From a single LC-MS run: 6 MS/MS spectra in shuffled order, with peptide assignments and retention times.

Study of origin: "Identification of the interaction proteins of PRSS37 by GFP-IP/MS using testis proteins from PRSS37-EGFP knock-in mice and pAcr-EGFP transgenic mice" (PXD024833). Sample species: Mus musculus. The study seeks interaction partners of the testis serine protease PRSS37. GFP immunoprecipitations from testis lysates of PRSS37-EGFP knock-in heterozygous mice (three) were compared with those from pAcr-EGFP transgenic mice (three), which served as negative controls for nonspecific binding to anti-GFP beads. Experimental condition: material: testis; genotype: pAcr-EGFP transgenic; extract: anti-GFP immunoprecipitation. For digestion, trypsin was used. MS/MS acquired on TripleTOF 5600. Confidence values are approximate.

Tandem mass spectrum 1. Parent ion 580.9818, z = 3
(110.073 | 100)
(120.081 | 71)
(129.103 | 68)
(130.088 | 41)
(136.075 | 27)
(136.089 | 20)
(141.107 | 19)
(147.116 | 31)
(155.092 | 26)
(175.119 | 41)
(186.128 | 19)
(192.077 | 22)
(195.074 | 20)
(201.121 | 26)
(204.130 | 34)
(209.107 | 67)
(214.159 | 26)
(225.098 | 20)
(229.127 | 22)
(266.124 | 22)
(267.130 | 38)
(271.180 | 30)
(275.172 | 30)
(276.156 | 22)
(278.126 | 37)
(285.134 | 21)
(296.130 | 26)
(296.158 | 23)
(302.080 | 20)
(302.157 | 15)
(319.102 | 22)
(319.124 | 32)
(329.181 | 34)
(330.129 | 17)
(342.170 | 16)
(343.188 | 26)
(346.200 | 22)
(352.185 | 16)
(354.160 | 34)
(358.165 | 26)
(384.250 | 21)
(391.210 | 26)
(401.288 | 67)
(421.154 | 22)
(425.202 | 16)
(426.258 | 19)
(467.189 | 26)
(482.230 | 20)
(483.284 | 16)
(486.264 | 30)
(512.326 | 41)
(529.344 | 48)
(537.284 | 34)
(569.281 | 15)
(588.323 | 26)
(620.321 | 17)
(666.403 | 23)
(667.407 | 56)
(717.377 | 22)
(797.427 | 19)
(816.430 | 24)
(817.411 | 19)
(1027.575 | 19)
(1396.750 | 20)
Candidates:
#1 AHSIQIM(ox)KVEEIAAGK	secure, 99%
Interpreted peaks:
(110.073 | 100) <immonium H>
(120.081 | 71) <?>
(129.103 | 68) <y1-H2O>
(130.088 | 41) <y1-NH3>
(136.075 | 27) <?>
(136.089 | 20) <?>
(141.107 | 19) <?>
(147.116 | 31) <y1>
(155.092 | 26) <?>
(175.119 | 41) <?>
(186.128 | 19) <?>
(192.077 | 22) <?>
(195.074 | 20) <?>
(201.121 | 26) <?>
(204.130 | 34) <y2>
(209.107 | 67) <b2>
(214.159 | 26) <?>
(225.098 | 20) <?>
(229.127 | 22) <?>
(266.124 | 22) <?>
(267.130 | 38) <?>
(271.180 | 30) <?>
(275.172 | 30) <y3>
(276.156 | 22) <?>
(278.126 | 37) <b3-H2O>
(285.134 | 21) <?>
(296.130 | 26) <b3>
(296.158 | 23) <?>
(302.080 | 20) <?>
(302.157 | 15) <?>
(319.102 | 22) <?>
(319.124 | 32) <?>
(329.181 | 34) <y4-NH3>
(330.129 | 17) <?>
(342.170 | 16) <?>
(343.188 | 26) <?>
(346.200 | 22) <?>
(352.185 | 16) <?>
(354.160 | 34) <?>
(358.165 | 26) <?>
(384.250 | 21) <?>
(391.210 | 26) <b4-H2O>
(401.288 | 67) <?>
(421.154 | 22) <?>
(425.202 | 16) <?>
(426.258 | 19) <?>
(467.189 | 26) <?>
(482.230 | 20) <?>
(483.284 | 16) <?>
(486.264 | 30) <?>
(512.326 | 41) <?>
(529.344 | 48) <?>
(537.284 | 34) <b5>
(569.281 | 15) <?>
(588.323 | 26) <y6>
(620.321 | 17) <?>
(666.403 | 23) <?>
(667.407 | 56) <?>
(717.377 | 22) <y7>
(797.427 | 19) <?>
(816.430 | 24) <y8>
(817.411 | 19) <?>
(1027.575 | 19) <y10-CH4SO>
(1396.750 | 20) <?>
RT: 38.9 min

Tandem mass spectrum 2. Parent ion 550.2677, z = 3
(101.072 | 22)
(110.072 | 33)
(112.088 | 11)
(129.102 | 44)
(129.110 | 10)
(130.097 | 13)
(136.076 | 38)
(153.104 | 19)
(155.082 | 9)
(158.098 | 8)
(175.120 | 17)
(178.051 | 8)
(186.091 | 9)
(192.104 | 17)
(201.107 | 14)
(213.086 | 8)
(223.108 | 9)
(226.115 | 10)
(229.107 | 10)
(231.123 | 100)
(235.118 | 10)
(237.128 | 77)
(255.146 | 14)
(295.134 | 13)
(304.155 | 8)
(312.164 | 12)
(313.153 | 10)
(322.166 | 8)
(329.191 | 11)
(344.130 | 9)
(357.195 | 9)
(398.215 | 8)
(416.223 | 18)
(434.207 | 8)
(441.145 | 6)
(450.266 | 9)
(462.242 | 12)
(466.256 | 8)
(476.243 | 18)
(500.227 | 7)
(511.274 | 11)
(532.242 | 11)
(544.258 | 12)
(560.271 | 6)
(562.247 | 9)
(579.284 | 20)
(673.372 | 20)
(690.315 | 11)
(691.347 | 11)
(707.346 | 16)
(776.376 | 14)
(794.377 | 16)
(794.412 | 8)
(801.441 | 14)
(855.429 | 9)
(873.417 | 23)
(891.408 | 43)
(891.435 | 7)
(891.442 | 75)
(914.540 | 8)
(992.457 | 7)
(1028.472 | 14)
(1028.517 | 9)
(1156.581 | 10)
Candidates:
#1 TYPMKHPSQYSGPR	secure, 99%
Interpreted peaks:
(101.072 | 22) <immonium Q>
(110.072 | 33) <immonium H>
(112.088 | 11) <?>
(129.102 | 44) <?>
(129.110 | 10) <?>
(130.097 | 13) <?>
(136.076 | 38) <immonium Y>
(153.104 | 19) <?>
(155.082 | 9) <?>
(158.098 | 8) <?>
(175.120 | 17) <y1>
(178.051 | 8) <?>
(186.091 | 9) <?>
(192.104 | 17) <?>
(201.107 | 14) <?>
(213.086 | 8) <?>
(223.108 | 9) <?>
(226.115 | 10) <?>
(229.107 | 10) <?>
(231.123 | 100) <?>
(235.118 | 10) <?>
(237.128 | 77) <?>
(255.146 | 14) <y2-NH3>
(295.134 | 13) <?>
(304.155 | 8) <?>
(312.164 | 12) <y3-NH3>
(313.153 | 10) <?>
(322.166 | 8) <?>
(329.191 | 11) <y3>
(344.130 | 9) <?>
(357.195 | 9) <int. PMK>
(398.215 | 8) <y4-H2O>
(416.223 | 18) <y4>
(434.207 | 8) <?>
(441.145 | 6) <?>
(450.266 | 9) <?>
(462.242 | 12) <?>
(466.256 | 8) <?>
(476.243 | 18) <?>
(500.227 | 7) <?>
(511.274 | 11) <?>
(532.242 | 11) <?>
(544.258 | 12) <precursor-H2O+++>
(560.271 | 6) <?>
(562.247 | 9) <?>
(579.284 | 20) <y5>
(673.372 | 20) <?>
(690.315 | 11) <y6-NH3>
(691.347 | 11) <?>
(707.346 | 16) <y6>
(776.376 | 14) <y7-H2O>
(794.377 | 16) <y7>
(794.412 | 8) <?>
(801.441 | 14) <?>
(855.429 | 9) <b7>
(873.417 | 23) <y8-H2O>
(891.408 | 43) <?>
(891.435 | 7) <y8>
(891.442 | 75) <?>
(914.540 | 8) <?>
(992.457 | 7) <?>
(1028.472 | 14) <y9>
(1028.517 | 9) <?>
(1156.581 | 10) <y10>
RT: 18.2 min

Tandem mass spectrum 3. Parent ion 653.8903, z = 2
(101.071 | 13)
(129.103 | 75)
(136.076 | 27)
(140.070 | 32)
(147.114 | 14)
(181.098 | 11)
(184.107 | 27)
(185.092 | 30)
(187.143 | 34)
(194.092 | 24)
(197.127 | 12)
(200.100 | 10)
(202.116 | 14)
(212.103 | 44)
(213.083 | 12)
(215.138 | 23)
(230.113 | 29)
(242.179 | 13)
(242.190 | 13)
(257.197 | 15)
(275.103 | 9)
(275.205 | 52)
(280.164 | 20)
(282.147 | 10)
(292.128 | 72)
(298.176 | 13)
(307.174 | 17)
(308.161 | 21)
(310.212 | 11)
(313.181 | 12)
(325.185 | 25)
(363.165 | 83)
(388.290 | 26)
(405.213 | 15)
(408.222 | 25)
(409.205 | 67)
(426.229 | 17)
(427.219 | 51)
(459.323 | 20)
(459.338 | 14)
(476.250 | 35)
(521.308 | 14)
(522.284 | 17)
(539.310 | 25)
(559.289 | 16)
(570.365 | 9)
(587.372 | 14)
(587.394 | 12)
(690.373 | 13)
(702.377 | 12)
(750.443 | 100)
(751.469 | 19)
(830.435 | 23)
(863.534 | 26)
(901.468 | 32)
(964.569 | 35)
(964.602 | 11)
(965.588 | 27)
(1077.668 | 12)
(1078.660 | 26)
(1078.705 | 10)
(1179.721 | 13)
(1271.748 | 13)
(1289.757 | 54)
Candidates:
#1 QTLTIYQALKK	secure, 99%
Interpreted peaks:
(101.071 | 13) <a1>
(129.103 | 75) <y1-H2O>
(136.076 | 27) <immonium Y>
(140.070 | 32) <?>
(147.114 | 14) <y1>
(181.098 | 11) <?>
(184.107 | 27) <?>
(185.092 | 30) <?>
(187.143 | 34) <?>
(194.092 | 24) <?>
(197.127 | 12) <?>
(200.100 | 10) <?>
(202.116 | 14) <a2>
(212.103 | 44) <b2-H2O>
(213.083 | 12) <?>
(215.138 | 23) <?>
(230.113 | 29) <b2>
(242.179 | 13) <?>
(242.190 | 13) <?>
(257.197 | 15) <y2-H2O>
(275.103 | 9) <?>
(275.205 | 52) <y2>
(280.164 | 20) <?>
(282.147 | 10) <?>
(292.128 | 72) <?>
(298.176 | 13) <?>
(307.174 | 17) <?>
(308.161 | 21) <?>
(310.212 | 11) <?>
(313.181 | 12) <?>
(325.185 | 25) <b3-H2O>
(363.165 | 83) <int. YQA>
(388.290 | 26) <y3>
(405.213 | 15) <int. IYQ>
(408.222 | 25) <?>
(409.205 | 67) <?>
(426.229 | 17) <b4-H2O>
(427.219 | 51) <b4-NH3>
(459.323 | 20) <y4>
(459.338 | 14) <?>
(476.250 | 35) <int. IYQA>
(521.308 | 14) <?>
(522.284 | 17) <?>
(539.310 | 25) <b5-H2O>
(559.289 | 16) <?>
(570.365 | 9) <y5-NH3>
(587.372 | 14) <?>
(587.394 | 12) <y5>
(690.373 | 13) <?>
(702.377 | 12) <b6-H2O>
(750.443 | 100) <y6>
(751.469 | 19) <?>
(830.435 | 23) <b7-H2O>
(863.534 | 26) <y7>
(901.468 | 32) <b8-H2O>
(964.569 | 35) <y8>
(964.602 | 11) <?>
(965.588 | 27) <?>
(1077.668 | 12) <y9>
(1078.660 | 26) <?>
(1078.705 | 10) <?>
(1179.721 | 13) <?>
(1271.748 | 13) <?>
(1289.757 | 54) <?>
RT: 40.1 min

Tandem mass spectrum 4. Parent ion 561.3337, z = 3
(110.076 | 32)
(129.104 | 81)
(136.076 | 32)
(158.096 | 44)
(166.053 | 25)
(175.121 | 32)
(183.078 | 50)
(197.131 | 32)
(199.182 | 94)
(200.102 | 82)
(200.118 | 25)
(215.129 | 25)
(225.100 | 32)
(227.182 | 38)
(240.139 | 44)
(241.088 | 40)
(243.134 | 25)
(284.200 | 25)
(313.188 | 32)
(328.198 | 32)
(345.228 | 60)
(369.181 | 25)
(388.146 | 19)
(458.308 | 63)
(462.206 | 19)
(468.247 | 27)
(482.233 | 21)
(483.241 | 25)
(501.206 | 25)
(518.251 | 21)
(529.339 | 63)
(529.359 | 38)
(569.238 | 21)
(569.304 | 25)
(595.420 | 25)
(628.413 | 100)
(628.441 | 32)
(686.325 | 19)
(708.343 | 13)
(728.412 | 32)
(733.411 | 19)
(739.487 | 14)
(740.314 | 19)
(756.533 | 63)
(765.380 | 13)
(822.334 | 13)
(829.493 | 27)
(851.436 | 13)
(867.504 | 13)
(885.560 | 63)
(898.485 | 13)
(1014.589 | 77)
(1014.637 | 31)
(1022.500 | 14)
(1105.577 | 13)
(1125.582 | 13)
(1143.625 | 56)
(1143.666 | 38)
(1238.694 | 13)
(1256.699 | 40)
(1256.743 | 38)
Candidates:
#1 LIAQLEEEKVALLGR	secure, 99%
Interpreted peaks:
(110.076 | 32) <?>
(129.104 | 81) <?>
(136.076 | 32) <?>
(158.096 | 44) <?>
(166.053 | 25) <?>
(175.121 | 32) <y1>
(183.078 | 50) <?>
(197.131 | 32) <?>
(199.182 | 94) <a2>
(200.102 | 82) <?>
(200.118 | 25) <?>
(215.129 | 25) <?>
(225.100 | 32) <?>
(227.182 | 38) <?>
(240.139 | 44) <?>
(241.088 | 40) <?>
(243.134 | 25) <?>
(284.200 | 25) <?>
(313.188 | 32) <int. IAQ>
(328.198 | 32) <y3-NH3>
(345.228 | 60) <y3>
(369.181 | 25) <?>
(388.146 | 19) <?>
(458.308 | 63) <y4>
(462.206 | 19) <?>
(468.247 | 27) <?>
(482.233 | 21) <?>
(483.241 | 25) <?>
(501.206 | 25) <?>
(518.251 | 21) <?>
(529.339 | 63) <y5>
(529.359 | 38) <?>
(569.238 | 21) <?>
(569.304 | 25) <?>
(595.420 | 25) <?>
(628.413 | 100) <y6>
(628.441 | 32) <?>
(686.325 | 19) <?>
(708.343 | 13) <?>
(728.412 | 32) <y13++>
(733.411 | 19) <?>
(739.487 | 14) <y7-NH3>
(740.314 | 19) <?>
(756.533 | 63) <?>
(765.380 | 13) <?>
(822.334 | 13) <?>
(829.493 | 27) <?>
(851.436 | 13) <?>
(867.504 | 13) <?>
(885.560 | 63) <y8>
(898.485 | 13) <?>
(1014.589 | 77) <y9>
(1014.637 | 31) <?>
(1022.500 | 14) <?>
(1105.577 | 13) <?>
(1125.582 | 13) <?>
(1143.625 | 56) <y10>
(1143.666 | 38) <?>
(1238.694 | 13) <y11-H2O>
(1256.699 | 40) <y11>
(1256.743 | 38) <?>
RT: 60.8 min

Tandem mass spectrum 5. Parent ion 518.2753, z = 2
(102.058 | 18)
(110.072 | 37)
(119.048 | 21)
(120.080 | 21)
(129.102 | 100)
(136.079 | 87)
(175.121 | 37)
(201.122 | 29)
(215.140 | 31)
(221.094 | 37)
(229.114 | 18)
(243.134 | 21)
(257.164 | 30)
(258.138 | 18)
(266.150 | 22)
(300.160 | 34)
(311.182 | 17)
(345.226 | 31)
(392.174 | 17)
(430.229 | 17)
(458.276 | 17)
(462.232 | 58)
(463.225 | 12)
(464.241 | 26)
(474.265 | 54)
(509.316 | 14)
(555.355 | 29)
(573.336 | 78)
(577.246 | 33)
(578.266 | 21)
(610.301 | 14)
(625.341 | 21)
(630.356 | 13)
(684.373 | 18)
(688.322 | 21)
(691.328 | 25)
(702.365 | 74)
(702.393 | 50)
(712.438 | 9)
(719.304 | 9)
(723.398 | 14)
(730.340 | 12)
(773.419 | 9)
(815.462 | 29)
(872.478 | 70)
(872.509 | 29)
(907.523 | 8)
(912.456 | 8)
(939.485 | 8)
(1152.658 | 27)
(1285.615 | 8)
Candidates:
#1 YGLEVEAVR	secure, 99%
Interpreted peaks:
(102.058 | 18) <?>
(110.072 | 37) <?>
(119.048 | 21) <?>
(120.080 | 21) <?>
(129.102 | 100) <?>
(136.079 | 87) <?>
(175.121 | 37) <y1>
(201.122 | 29) <?>
(215.140 | 31) <?>
(221.094 | 37) <b2>
(229.114 | 18) <?>
(243.134 | 21) <?>
(257.164 | 30) <y2-NH3>
(258.138 | 18) <?>
(266.150 | 22) <?>
(300.160 | 34) <?>
(311.182 | 17) <?>
(345.226 | 31) <y3>
(392.174 | 17) <?>
(430.229 | 17) <?>
(458.276 | 17) <?>
(462.232 | 58) <?>
(463.225 | 12) <b4>
(464.241 | 26) <?>
(474.265 | 54) <y4>
(509.316 | 14) <?>
(555.355 | 29) <?>
(573.336 | 78) <y5>
(577.246 | 33) <?>
(578.266 | 21) <?>
(610.301 | 14) <?>
(625.341 | 21) <?>
(630.356 | 13) <?>
(684.373 | 18) <y6-H2O>
(688.322 | 21) <?>
(691.328 | 25) <b6>
(702.365 | 74) <y6>
(702.393 | 50) <?>
(712.438 | 9) <?>
(719.304 | 9) <?>
(723.398 | 14) <?>
(730.340 | 12) <?>
(773.419 | 9) <?>
(815.462 | 29) <y7>
(872.478 | 70) <y8>
(872.509 | 29) <?>
(907.523 | 8) <?>
(912.456 | 8) <?>
(939.485 | 8) <?>
(1152.658 | 27) <?>
(1285.615 | 8) <?>
RT: 37.4 min

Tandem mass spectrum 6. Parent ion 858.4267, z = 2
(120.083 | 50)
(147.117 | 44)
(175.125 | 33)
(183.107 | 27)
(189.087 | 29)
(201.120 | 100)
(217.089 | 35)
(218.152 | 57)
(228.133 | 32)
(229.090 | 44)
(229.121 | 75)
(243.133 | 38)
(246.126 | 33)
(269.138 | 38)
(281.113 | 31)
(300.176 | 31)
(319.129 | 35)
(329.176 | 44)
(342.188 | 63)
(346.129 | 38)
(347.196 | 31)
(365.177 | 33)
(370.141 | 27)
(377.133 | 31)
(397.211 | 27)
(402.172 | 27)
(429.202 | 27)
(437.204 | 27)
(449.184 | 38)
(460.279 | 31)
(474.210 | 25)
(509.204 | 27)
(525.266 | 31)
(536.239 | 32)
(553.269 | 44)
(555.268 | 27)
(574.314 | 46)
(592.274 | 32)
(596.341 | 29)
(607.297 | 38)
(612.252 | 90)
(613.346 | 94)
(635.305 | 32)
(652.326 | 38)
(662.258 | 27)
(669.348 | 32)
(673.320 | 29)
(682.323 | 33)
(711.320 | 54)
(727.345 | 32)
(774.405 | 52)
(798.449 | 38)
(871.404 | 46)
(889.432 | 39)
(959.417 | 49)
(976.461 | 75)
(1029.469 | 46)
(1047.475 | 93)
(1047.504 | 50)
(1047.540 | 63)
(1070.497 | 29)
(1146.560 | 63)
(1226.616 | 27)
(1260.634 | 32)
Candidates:
#1 DLLNNVASDEANLEAK	secure, 99%
Interpreted peaks:
(120.083 | 50) <?>
(147.117 | 44) <y1>
(175.125 | 33) <?>
(183.107 | 27) <?>
(189.087 | 29) <?>
(201.120 | 100) <a2>
(217.089 | 35) <?>
(218.152 | 57) <y2>
(228.133 | 32) <?>
(229.090 | 44) <?>
(229.121 | 75) <b2>
(243.133 | 38) <?>
(246.126 | 33) <?>
(269.138 | 38) <?>
(281.113 | 31) <?>
(300.176 | 31) <?>
(319.129 | 35) <?>
(329.176 | 44) <y3-H2O>
(342.188 | 63) <?>
(346.129 | 38) <?>
(347.196 | 31) <y3>
(365.177 | 33) <?>
(370.141 | 27) <?>
(377.133 | 31) <?>
(397.211 | 27) <?>
(402.172 | 27) <?>
(429.202 | 27) <?>
(437.204 | 27) <?>
(449.184 | 38) <?>
(460.279 | 31) <y4>
(474.210 | 25) <?>
(509.204 | 27) <?>
(525.266 | 31) <?>
(536.239 | 32) <?>
(553.269 | 44) <b5-NH3>
(555.268 | 27) <?>
(574.314 | 46) <y5>
(592.274 | 32) <?>
(596.341 | 29) <?>
(607.297 | 38) <?>
(612.252 | 90) <?>
(613.346 | 94) <?>
(635.305 | 32) <?>
(652.326 | 38) <b6-NH3>
(662.258 | 27) <?>
(669.348 | 32) <b6>
(673.320 | 29) <?>
(682.323 | 33) <?>
(711.320 | 54) <?>
(727.345 | 32) <?>
(774.405 | 52) <y7>
(798.449 | 38) <?>
(871.404 | 46) <y8-H2O>
(889.432 | 39) <y8>
(959.417 | 49) <y9-NH3>
(976.461 | 75) <y9>
(1029.469 | 46) <y10-H2O>
(1047.475 | 93) <?>
(1047.504 | 50) <y10>
(1047.540 | 63) <?>
(1070.497 | 29) <?>
(1146.560 | 63) <y11>
(1226.616 | 27) <?>
(1260.634 | 32) <y12>
RT: 55.9 min